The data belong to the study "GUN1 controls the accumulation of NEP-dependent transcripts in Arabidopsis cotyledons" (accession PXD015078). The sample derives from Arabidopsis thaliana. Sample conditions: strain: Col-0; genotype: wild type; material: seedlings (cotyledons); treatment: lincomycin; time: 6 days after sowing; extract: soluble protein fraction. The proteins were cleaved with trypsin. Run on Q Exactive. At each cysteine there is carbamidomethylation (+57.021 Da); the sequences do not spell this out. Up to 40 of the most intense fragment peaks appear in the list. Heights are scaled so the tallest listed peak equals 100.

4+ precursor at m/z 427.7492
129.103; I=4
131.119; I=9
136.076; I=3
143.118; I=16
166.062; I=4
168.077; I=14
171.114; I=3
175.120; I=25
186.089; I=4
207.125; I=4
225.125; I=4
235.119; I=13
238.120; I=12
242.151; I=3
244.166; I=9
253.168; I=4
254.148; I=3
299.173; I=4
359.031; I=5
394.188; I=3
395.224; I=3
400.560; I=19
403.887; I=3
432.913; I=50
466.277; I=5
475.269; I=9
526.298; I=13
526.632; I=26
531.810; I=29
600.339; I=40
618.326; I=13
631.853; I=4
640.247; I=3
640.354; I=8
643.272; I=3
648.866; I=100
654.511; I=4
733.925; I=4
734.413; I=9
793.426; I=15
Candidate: IQGIPHLRPTEYKR
Assignment confidence: very strong
Elemental formula: C77H126N24O20
Monoisotopic mass: 1706.9580 Da
Intensity explained: 71%
Bonds covered: 9 of 13
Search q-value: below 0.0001
Protein match: Large ribosomal subunit protein eL34y (RPL34B, Q9FE65)
Position in protein: 51-64
Organism: Arabidopsis thaliana
Measured neutral mass: 1706.968 Da
Order not fixed by the main ion series: I1-Q2, P9-E11, Y12-K13
Matched peaks: 136.076 Imm-Y | 143.118 internal-GI-CO | 171.114 internal-GI | 175.120 y1 | 186.089 internal-QG | 207.125 internal-PH-CO | 225.125 b2-NH3 | 235.119 internal-PH | 242.151 b2 | 299.173 b3 | 400.560 y9 3+ | 432.913 y10 3+ | 466.277 y3 | 475.269 y7 2+ | 531.810 y8 2+ | 600.339 y9 2+ | 640.354 y10-NH3 2+ | 648.866 y10 2+ | 733.925 y12 2+ | 793.426 y6